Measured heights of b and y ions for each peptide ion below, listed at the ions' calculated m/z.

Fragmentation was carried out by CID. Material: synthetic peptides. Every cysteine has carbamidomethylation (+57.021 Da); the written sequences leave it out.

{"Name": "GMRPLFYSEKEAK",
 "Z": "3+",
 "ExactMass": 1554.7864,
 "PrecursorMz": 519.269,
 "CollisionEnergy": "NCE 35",
 "peak_mz": [669.829, 702.376, 691.362, 501.251, 218.150, 555.307, 427.716, 705.348, 854.425, 865.439, 475.287, 604.330, 476.739, 346.185, 433.223, 1081.514, 345.170, 605.308, 351.691, 606.319, 347.193, 952.471, 684.370, 238.147, 442.223, 557.793, 749.890, 302.669, 1001.494, 173.089, 541.260, 189.069, 278.157, 174.100, 147.113, 1209.609, 1211.631],
 "i": [100, 40, 37, 32, 26, 24, 16, 16, 15, 11, 10, 9, 9, 8, 7, 7, 7, 6, 5, 5, 4, 3, 2, 2, 2, 2, 2, 1, 1, 1, 1, 1, 1, 1, 1, 1, 1],
 "annotation": ["b11++", "b6", "y6", "y8++", "y2", "b5", "y7++", "b12++", "y7", "b7", "y4", "y5", "b8++", "y6++", "b7++", "b9", "b3", "b10++", "b6++", "y10++", "y3", "b8", "y11++", "y4++", "b4", "y9++", "y12++", "y5++", "y8", "b3++", "b9++", "b2", "b5++", "y3++", "y1", "b10", "y10"]}

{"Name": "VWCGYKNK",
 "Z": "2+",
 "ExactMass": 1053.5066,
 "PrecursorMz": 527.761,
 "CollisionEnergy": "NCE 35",
 "peak_mz": [769.366, 478.226, 609.336, 286.155, 385.187, 446.186, 908.408, 955.445, 666.270, 389.251, 261.156, 794.365, 503.207, 552.314, 397.686, 305.171],
 "i": [100, 48, 35, 33, 16, 14, 9, 8, 8, 7, 6, 4, 4, 3, 1, 1],
 "annotation": ["y6", "y7++", "y5", "b2", "y6++", "b3", "b7", "y7", "b5", "y3", "y2", "b6", "b4", "y4", "b6++", "y5++"]}

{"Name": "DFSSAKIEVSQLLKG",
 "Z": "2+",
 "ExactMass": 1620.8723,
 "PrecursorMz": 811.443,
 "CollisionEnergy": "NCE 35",
 "peak_mz": [773.927, 753.930, 680.396, 749.383, 986.588, 744.461, 593.364, 977.494, 873.504, 653.338, 645.393, 1418.753, 1114.683, 636.880, 709.880, 1305.668, 508.204, 596.796, 878.425, 1192.584, 636.299, 558.361, 372.734, 437.167, 437.256, 1064.526, 1185.720, 493.798, 430.302, 317.218, 489.251, 263.103, 532.767, 1359.784, 1272.752, 375.195, 350.135],
 "i": [100, 82, 60, 42, 38, 38, 38, 32, 29, 26, 26, 23, 21, 20, 20, 20, 17, 17, 16, 15, 14, 12, 10, 8, 8, 7, 7, 7, 6, 6, 6, 5, 5, 3, 3, 3, 2],
 "annotation": ["b14++", "y14++", "y13++", "b7", "y9", "y7", "y11++", "b9", "y8", "b12++", "y6", "b13", "y10", "y12++", "b13++", "b12", "b5", "b11++", "b8", "b11", "b6", "y5", "y7++", "b4", "y8++", "b10", "y11", "y9++", "y4", "y3", "b9++", "b2", "b10++", "y13", "y12", "b7++", "b3"]}

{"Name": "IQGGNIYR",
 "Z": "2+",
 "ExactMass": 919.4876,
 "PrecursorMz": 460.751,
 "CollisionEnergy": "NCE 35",
 "peak_mz": [679.352, 242.150, 404.209, 338.182, 807.411, 622.331, 451.266, 299.171, 565.309, 175.119, 746.383, 583.320, 356.193, 470.236, 340.180, 311.669],
 "i": [100, 28, 14, 4, 4, 2, 1, 1, 1, 1, 1, 1, 1, 1, 1, 1],
 "annotation": ["y6", "b2", "y7++", "y2", "y7", "y5", "y3", "b3", "y4", "y1", "b7", "b6", "b4", "b5", "y6++", "y5++"]}

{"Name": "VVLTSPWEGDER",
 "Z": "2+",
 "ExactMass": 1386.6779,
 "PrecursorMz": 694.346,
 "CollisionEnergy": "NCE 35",
 "peak_mz": [888.385, 595.278, 975.417, 1076.464, 1189.548, 500.308, 413.276, 304.162, 312.228, 605.253, 1084.531, 476.210, 488.212, 644.812, 912.483, 538.736, 444.696, 791.332, 199.144, 783.440, 419.188, 597.361, 1213.573, 969.504, 396.170, 1288.617],
 "i": [100, 53, 35, 28, 17, 13, 8, 6, 5, 5, 5, 5, 4, 4, 3, 2, 2, 2, 1, 1, 1, 1, 1, 1, 1, 1],
 "annotation": ["y7", "y10++", "y8", "y9", "y10", "b5", "b4", "y2", "b3", "y5", "b10", "y4", "y8++", "y11++", "b8", "y9++", "y7++", "y6", "b2", "b7", "y3", "b6", "b11", "b9", "y6++", "y11"]}

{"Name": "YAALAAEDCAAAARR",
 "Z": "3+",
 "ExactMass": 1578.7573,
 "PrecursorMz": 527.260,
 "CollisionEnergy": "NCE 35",
 "peak_mz": [673.336, 581.275, 545.757, 637.817, 235.108, 708.854, 306.145, 419.229, 510.238, 490.266, 561.303, 445.717, 388.203, 690.346, 473.294, 805.373, 775.399, 402.257, 331.220, 703.330, 308.188, 615.369, 237.151, 890.426, 175.119, 544.331, 965.403, 1090.506],
 "i": [100, 59, 30, 29, 12, 12, 10, 7, 7, 6, 3, 2, 2, 1, 1, 1, 1, 1, 1, 1, 1, 1, 1, 1, 1, 1, 1, 1],
 "annotation": ["y13++", "y11++", "y10++", "y12++", "b2", "y14++", "b3", "b4", "y9++", "b5", "b6", "y8++", "y7++", "b7", "y4", "b8", "y7", "y3", "y2", "b14++", "y6++", "y6", "y4++", "y8", "y1", "y5", "b9", "y10"]}

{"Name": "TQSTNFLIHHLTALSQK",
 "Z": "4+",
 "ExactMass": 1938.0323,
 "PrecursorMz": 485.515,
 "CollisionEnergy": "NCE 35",
 "peak_mz": [574.333, 630.875, 679.305, 517.791, 230.114, 469.942, 532.236, 546.325, 761.430, 704.409, 613.336, 465.246, 647.372, 541.639, 383.224, 449.261, 475.287, 897.515, 362.203, 590.299, 732.883, 431.563, 792.389, 760.456, 646.841, 317.146, 380.732, 324.190, 598.316, 697.365, 418.193, 345.530, 273.666, 275.171, 555.630, 855.470, 526.619, 238.147, 147.113, 1042.532, 181.605, 1034.574, 905.473],
 "i": [100, 47, 21, 19, 19, 14, 12, 12, 10, 10, 10, 10, 9, 7, 7, 5, 5, 5, 5, 4, 4, 3, 3, 3, 2, 2, 2, 1, 1, 1, 1, 1, 1, 1, 1, 1, 1, 1, 1, 1, 1, 1, 1],
 "annotation": ["y10++", "y11++", "b6", "y9++", "b2", "y12+++", "b5", "y5", "y13++", "y12++", "y16+++", "b12+++", "y6", "y14+++", "y10+++", "y8++", "y4", "y8", "y3", "b10++", "b13++", "b11+++", "b7", "y7", "b11++", "b3", "y7++", "y6++", "b16+++", "b12++", "b4", "y9+++", "y5++", "y2", "b15+++", "y15++", "b14+++", "y4++", "y1", "b9", "y3++", "y9", "b8"]}

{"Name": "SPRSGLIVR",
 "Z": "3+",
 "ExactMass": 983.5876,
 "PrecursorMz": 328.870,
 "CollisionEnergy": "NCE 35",
 "peak_mz": [387.271, 274.187, 299.669, 598.331, 194.139, 322.708, 449.285, 400.759, 356.211, 485.247, 175.119, 185.092, 250.681, 243.127, 428.225, 500.355, 405.745, 341.193, 279.192, 171.100, 214.616, 137.597, 711.415, 557.377, 644.409],
 "i": [100, 78, 61, 33, 27, 23, 20, 14, 13, 11, 11, 7, 5, 4, 4, 2, 2, 2, 2, 1, 1, 1, 1, 1, 1],
 "annotation": ["y3", "y2", "b6++", "b6", "y3++", "y6++", "y8++", "y7++", "b7++", "b5", "y1", "b2", "y4++", "b5++", "b4", "y4", "b8++", "b3", "y5++", "b3++", "b4++", "y2++", "b7", "y5", "y6"]}

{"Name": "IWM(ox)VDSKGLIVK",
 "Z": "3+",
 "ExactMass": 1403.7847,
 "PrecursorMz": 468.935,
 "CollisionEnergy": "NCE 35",
 "peak_mz": [372.753, 646.358, 553.318, 661.301, 300.171, 629.847, 529.371, 580.313, 479.800, 546.274, 447.206, 430.266, 438.718, 523.771, 147.113, 246.181, 748.333, 359.265, 1046.534, 744.498, 958.593, 859.525, 329.237, 1159.618, 933.450, 657.466, 265.189, 180.136, 472.349, 876.428],
 "i": [100, 77, 66, 20, 12, 8, 8, 6, 6, 5, 5, 4, 3, 3, 3, 2, 1, 1, 1, 1, 1, 1, 1, 1, 1, 1, 1, 1, 1, 1],
 "annotation": ["y7++", "y11++", "y10++", "b5", "b2", "b11++", "y5", "b10++", "y9++", "b4", "b3", "y8++", "b7++", "b9++", "y1", "y2", "b6", "y3", "b9", "y7", "y9", "y8", "y6++", "b10", "b8", "y6", "y5++", "y3++", "y4", "b7"]}

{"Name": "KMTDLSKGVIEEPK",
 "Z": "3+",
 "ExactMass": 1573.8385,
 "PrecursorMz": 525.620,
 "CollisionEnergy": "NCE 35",
 "peak_mz": [723.879, 658.359, 550.322, 771.425, 244.166, 615.335, 666.347, 476.217, 714.403, 714.874, 676.333, 502.251, 450.263, 589.301, 607.835, 804.428, 480.763, 601.826, 373.208, 493.779, 308.171, 537.305, 899.520, 386.216, 260.143, 1073.602, 431.229, 986.552, 960.518, 361.190, 402.718, 357.705, 181.099, 295.154, 861.450, 1202.645, 1099.636, 1214.663, 1315.710, 147.113, 187.108],
 "i": [100, 53, 39, 28, 27, 21, 18, 13, 10, 10, 8, 7, 7, 6, 5, 5, 5, 4, 4, 3, 3, 2, 2, 2, 2, 1, 1, 1, 1, 1, 1, 1, 1, 1, 1, 1, 1, 1, 1, 1, 1],
 "annotation": ["y13++", "y12++", "y10++", "y7", "y2", "y5", "b12++", "b4", "y6", "b13++", "b6", "y4", "y8++", "b5", "y11++", "b7", "b9++", "b11++", "y3", "y9++", "y5++", "b10++", "y8", "y7++", "b2", "b10", "b8++", "y9", "b9", "b3", "b7++", "y6++", "b3++", "b5++", "b8", "b11", "y10", "y11", "y12", "y1", "y3++"]}

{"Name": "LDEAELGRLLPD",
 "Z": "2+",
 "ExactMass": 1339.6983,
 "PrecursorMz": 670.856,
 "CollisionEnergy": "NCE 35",
 "peak_mz": [1110.615, 231.098, 555.811, 997.531, 499.269, 604.338, 1112.595, 344.182, 783.472, 884.447, 558.241, 556.801, 912.515, 613.367, 442.727, 429.198, 457.266, 614.314, 983.552, 728.346, 229.118, 358.161, 492.280, 392.240, 456.761, 335.698, 1207.668, 1227.622],
 "i": [100, 37, 15, 8, 6, 4, 3, 3, 3, 2, 2, 2, 1, 1, 1, 1, 1, 1, 1, 1, 1, 1, 1, 1, 1, 1, 1, 1],
 "annotation": ["b10", "y2", "b10++", "b9", "b9++", "b11++", "y10", "y3", "y7", "b8", "b5", "y10++", "y8", "y5", "b8++", "b4", "y4", "y11++", "y9", "b7", "b2", "b3", "y9++", "y7++", "y8++", "y6++", "b11", "y11"]}

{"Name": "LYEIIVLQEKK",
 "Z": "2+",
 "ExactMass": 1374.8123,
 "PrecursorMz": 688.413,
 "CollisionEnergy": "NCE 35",
 "peak_mz": [857.545, 645.393, 744.461, 632.365, 631.871, 550.340, 970.630, 1099.672, 406.197, 519.281, 532.309, 277.155, 731.434, 615.361, 1101.619, 1229.714, 844.518, 275.208, 429.276, 972.576, 404.250, 323.200, 1262.735],
 "i": [100, 90, 78, 61, 61, 47, 44, 43, 41, 40, 33, 29, 26, 26, 22, 15, 14, 13, 10, 9, 7, 3, 1],
 "annotation": ["y7", "y5", "y6", "b5", "y10++", "y9++", "y8", "y9", "b3", "b4", "y4", "b2", "b6", "b10++", "b9", "b10", "b7", "y2", "y7++", "b8", "y3", "y5++", "y10"]}

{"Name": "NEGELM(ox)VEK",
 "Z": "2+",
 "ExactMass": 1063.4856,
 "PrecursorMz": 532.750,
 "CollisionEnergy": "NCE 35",
 "peak_mz": [821.407, 244.093, 635.343, 430.157, 522.259, 764.386, 918.387, 375.224, 475.729, 789.345, 276.155, 301.114, 690.276, 543.241, 950.450, 411.207, 382.697, 318.175, 261.633],
 "i": [100, 21, 21, 11, 9, 7, 6, 6, 5, 3, 3, 2, 2, 1, 1, 1, 1, 1, 1],
 "annotation": ["y7", "b2", "y5", "b4", "y4", "y6", "b8", "y3", "y8++", "b7", "y2", "b3", "b6", "b5", "y8", "y7++", "y6++", "y5++", "y4++"]}